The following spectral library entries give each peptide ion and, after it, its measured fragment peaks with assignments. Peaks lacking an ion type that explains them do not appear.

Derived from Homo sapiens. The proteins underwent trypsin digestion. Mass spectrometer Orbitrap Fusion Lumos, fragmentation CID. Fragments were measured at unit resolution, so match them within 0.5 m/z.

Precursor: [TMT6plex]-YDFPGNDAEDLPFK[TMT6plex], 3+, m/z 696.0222
```
310.6/96 y3 2+
376.1/68 y1
508.0/21 b2
523.2/69 y2
555.5/141 b8 2+
620.3/1000 y3
621.3/437 y3 M+1
655.2/230 b3
656.2/111 b3 M+1
677.6/562 b10 2+
734.1/787 b11 2+
782.5/24 b12 2+
923.4/27 b6
1353.4/63 b10
1466.6/46 b11
```
ID confidence: 0.99

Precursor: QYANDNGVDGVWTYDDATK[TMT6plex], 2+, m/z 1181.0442
```
376.1/192 y1
477.2/337 y2
548.3/181 y3
663.3/230 y4
778.2/499 y5
779.2/301 y5 M+1
845.1/534 b8-NH3
885.3/220 y14 2+
941.3/429 y6
942.5/211 y6 M+1
999.9/266 y16 2+
1016.2/169 b10-H2O
1042.4/623 y7
1043.5/312 y7 M+1
1228.5/1000 y8
1499.7/208 y11
1500.8/170 y11 M+1
1681.5/267 b15-NH3
1867.6/209 b17-NH3
1884.5/239 b17
```
ID confidence: 0.99